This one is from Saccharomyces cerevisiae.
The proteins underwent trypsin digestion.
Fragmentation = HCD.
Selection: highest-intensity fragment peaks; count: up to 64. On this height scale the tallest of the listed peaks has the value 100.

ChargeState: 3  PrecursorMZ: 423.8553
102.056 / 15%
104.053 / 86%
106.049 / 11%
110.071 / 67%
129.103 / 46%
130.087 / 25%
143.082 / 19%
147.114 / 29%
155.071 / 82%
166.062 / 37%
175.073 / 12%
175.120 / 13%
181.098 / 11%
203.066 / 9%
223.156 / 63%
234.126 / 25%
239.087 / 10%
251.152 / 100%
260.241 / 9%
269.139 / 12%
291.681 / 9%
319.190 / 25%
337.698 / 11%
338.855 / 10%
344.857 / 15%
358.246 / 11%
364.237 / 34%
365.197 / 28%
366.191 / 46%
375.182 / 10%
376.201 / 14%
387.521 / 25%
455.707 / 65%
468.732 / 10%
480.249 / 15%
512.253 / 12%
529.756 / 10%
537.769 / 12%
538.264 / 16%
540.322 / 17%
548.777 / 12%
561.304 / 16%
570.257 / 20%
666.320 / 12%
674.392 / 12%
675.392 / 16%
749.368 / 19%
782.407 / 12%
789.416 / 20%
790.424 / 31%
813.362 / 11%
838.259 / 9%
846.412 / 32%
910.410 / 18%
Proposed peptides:
1. MDSM[Oxidation]DLEREK (prob. 0.98)
Modified residues: oxidation on M4
Molecular formula: C49H84N14O21S2
Monoisotopic mass: 1268.5377 Da
Matched intensity: 23%
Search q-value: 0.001
From protein: Elongation factor G, mitochondrial (MEF1, P25039)
Protein positions: 113-122
Organism: Saccharomyces cerevisiae
Observed mass: 1268.544 Da
Order taken from the database: M1-D2, E7-E9
Assigned peaks: 102.06: E immonium, 104.05: M immonium, 129.10: y1-H2O, 130.09: y1-NH3, 147.11: y1, 337.70: y5++, 468.73: y7++, 480.25: y8-CH4SO++, 512.25: y8++, 561.30: y4, 674.39: y5, 789.42: y6